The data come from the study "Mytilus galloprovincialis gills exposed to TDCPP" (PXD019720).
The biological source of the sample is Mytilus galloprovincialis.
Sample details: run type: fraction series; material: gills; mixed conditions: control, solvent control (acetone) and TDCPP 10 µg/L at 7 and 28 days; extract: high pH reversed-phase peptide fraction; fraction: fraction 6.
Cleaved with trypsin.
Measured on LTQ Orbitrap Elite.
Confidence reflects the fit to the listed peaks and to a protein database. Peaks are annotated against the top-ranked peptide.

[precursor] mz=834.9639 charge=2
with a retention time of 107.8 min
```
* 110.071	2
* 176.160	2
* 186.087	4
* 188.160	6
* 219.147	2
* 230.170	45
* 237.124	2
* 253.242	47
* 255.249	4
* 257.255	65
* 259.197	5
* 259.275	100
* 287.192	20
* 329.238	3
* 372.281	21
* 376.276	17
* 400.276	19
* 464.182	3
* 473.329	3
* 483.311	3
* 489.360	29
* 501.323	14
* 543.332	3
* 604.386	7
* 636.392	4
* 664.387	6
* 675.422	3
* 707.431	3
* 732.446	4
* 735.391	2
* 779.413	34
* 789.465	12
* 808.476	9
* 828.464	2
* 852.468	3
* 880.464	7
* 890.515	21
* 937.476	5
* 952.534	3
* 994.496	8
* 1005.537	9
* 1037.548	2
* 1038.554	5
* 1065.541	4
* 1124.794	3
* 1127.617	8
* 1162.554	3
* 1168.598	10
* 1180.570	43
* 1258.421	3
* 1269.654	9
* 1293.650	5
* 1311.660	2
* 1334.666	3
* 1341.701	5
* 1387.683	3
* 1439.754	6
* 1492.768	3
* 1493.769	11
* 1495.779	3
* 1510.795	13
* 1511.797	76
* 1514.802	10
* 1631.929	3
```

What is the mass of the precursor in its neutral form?
The calculation (m/z − 1.00728) × 2 returns 1667.913 Da.

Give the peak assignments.
376.28	y(1) +K[TMT6plex]
489.36	y(2) +I
604.39	y(3) +D
675.42	y(4) +A
732.45	y(5) +G
789.47	y(6) +G
890.52	y(7) +T
1005.54	y(8) +D
1168.60	y(9) +Y
1269.65	y(10) +T
287.19	b(1) +[TMT6plex]-G
400.28	b(2) +I
501.32	b(3) +T
664.39	b(4) +Y
779.41	b(5) +D
880.46	b(6) +T
937.48	b(7) +G
994.50	b(8) +G
1065.54	b(9) +A
1180.57	b(10) +D
1293.65	b(11) +I
483.31	b(3)-H2O
1162.55	b(10)-H2O
259.20	a(1)
372.28	a(2)
473.33	a(3)
636.39	a(4)
852.47	a(6)
1037.55	a(9)
186.09	internal-GGA
230.17	tag ion

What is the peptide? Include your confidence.
[TMT6plex]-GITYDTGGADIK[TMT6plex] (confidence 0.99)